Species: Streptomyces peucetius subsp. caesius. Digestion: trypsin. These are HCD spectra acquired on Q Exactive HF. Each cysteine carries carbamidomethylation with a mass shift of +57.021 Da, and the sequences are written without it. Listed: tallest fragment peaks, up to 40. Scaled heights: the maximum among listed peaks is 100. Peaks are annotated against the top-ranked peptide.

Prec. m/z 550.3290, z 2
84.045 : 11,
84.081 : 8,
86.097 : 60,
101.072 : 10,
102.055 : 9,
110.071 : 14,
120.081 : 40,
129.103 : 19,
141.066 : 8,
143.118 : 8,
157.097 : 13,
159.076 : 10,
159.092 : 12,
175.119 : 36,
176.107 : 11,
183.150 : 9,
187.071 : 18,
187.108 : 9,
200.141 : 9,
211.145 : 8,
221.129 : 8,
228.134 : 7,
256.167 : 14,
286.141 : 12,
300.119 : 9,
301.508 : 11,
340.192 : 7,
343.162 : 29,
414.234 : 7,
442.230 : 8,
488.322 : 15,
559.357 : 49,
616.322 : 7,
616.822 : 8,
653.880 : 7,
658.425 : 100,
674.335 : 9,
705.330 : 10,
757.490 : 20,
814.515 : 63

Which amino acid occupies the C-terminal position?
Arginine (R)

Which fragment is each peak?
86.10: imm L/I, 129.10: int. VG-CO, 157.10: int. VG, 159.08: a2, 175.12: y1, 187.07: b2, 256.17: int. VGV, 286.14: b3, 343.16: b4, 414.23: a5, 442.23: b5, 488.32: y4, 559.36: y5, 658.43: y6, 757.49: y7, 814.52: y8

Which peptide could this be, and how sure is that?
ADVGVVATLVR
Confidence: 99%
Not ruled out: none found

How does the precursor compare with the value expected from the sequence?
Taking 550.3271 as the calculated m/z, the error equals +3.4 ppm.

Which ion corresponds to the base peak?
m/z 658.425 is labelled y6, which refers to the last 6 residues (VATLVR), charge 1+.

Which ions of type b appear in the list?
b2, b3, b4 and b5.

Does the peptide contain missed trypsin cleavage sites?
Count: 0.